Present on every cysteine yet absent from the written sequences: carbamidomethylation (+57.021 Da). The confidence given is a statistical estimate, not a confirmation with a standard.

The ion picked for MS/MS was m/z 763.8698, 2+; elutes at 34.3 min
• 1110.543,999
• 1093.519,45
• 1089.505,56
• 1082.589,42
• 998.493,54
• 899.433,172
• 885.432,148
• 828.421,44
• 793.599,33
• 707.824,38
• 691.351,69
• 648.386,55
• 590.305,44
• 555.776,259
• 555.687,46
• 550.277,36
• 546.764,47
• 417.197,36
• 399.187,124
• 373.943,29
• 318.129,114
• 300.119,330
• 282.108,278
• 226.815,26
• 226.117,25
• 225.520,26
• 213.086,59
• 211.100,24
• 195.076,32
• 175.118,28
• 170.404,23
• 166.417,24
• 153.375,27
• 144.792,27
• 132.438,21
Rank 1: [Acetyl]-STSVPQGHTWTQR (prob. 99%)
Modified residues: acetylation on the N-terminus
Formula: C65H99N21O22
Calculated mass: 1525.7274 Da
Error: -1.5 ppm
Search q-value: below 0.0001
Protein match: Cytochrome c oxidase assembly factor 4 homolog, mitochondrial (COA4, Q9NYJ1)
Protein positions: 2-14
Protein's organism: Homo sapiens
Precursor neutral mass: 1525.725 Da
Stretches of unproven order: S1-S3, P5-Q6, G7-H8, W10-Q12
Assigned peaks:
• 1110.543,999 y9
• 1093.519,45 y9-NH3
• 1089.505,56 unassigned
• 1082.589,42 unassigned
• 998.493,54 unassigned
• 899.433,172 unassigned
• 885.432,148 y7
• 828.421,44 unassigned
• 793.599,33 unassigned
• 707.824,38 unassigned
• 691.351,69 y5
• 648.386,55 unassigned
• 590.305,44 y4
• 555.776,259 y9++
• 555.687,46 unassigned
• 550.277,36 unassigned
• 546.764,47 y9-H2O++
• 417.197,36 b4
• 399.187,124 b4-H2O
• 373.943,29 unassigned
• 318.129,114 b3
• 300.119,330 b3-H2O
• 282.108,278 unassigned
• 226.815,26 unassigned
• 226.117,25 int PQ
• 225.520,26 unassigned
• 213.086,59 b2-H2O
• 211.100,24 unassigned
• 195.076,32 unassigned
• 175.118,28 y1
• 170.404,23 unassigned
• 166.417,24 unassigned
• 153.375,27 unassigned
• 144.792,27 unassigned
• 132.438,21 unassigned

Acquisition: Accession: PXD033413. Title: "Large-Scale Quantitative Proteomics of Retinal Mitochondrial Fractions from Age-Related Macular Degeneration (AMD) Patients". The sample originates from Homo sapiens. Recorded for this sample: material: retinal pigment epithelium, organelle-enriched fraction; clinical group: no AMD (Minnesota Grading System stage 1). Enzyme: trypsin. Spectrometer: Orbitrap Fusion Lumos.